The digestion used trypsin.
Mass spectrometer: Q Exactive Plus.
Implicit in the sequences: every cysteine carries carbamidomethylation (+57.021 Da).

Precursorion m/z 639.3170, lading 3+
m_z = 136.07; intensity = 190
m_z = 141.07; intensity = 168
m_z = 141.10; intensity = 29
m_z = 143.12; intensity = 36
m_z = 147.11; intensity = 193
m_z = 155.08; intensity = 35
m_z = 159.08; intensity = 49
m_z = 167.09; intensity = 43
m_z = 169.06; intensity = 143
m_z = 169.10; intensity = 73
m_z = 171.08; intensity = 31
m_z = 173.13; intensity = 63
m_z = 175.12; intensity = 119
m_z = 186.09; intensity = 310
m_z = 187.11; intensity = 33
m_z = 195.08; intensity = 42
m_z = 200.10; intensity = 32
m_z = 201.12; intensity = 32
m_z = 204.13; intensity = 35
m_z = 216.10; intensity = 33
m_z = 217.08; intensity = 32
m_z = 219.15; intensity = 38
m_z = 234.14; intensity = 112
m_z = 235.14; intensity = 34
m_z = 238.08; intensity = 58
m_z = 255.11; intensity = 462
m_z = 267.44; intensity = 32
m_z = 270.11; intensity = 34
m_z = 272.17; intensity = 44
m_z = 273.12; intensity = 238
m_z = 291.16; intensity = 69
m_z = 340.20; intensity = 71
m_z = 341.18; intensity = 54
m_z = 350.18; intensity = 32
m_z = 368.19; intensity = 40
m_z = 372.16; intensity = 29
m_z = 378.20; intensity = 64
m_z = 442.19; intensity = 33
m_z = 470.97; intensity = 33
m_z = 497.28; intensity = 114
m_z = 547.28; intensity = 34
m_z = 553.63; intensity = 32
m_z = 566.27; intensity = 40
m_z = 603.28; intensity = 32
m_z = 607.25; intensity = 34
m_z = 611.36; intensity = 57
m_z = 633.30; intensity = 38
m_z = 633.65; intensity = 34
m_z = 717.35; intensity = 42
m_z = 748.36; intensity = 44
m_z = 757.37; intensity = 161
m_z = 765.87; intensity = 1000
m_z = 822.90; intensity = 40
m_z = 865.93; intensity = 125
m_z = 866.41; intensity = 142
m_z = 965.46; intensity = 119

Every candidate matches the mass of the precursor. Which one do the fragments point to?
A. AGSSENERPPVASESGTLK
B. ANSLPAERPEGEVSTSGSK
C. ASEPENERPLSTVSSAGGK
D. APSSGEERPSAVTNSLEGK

Choice B (ANSLPAERPEGEVSTSGSK). Ion types: b and y; matched: 2 for A, 10 for B, 3 for C and 4 for D.

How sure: secure, 99%
Peak labels: 141.10 int PA-CO | 147.11 y1 | 169.06 b2-NH3 | 169.10 int PA | 173.13 int SL-CO | 186.09 b2 | 187.11 int VS | 201.12 int SL | 234.14 y2 | 255.11 b3-H2O | 273.12 b3 | 291.16 y3 | 368.19 b4-H2O | 378.20 y4 | 566.27 y6 | 717.35 y14^2 | 765.87 y15^2 | 865.93 y17^2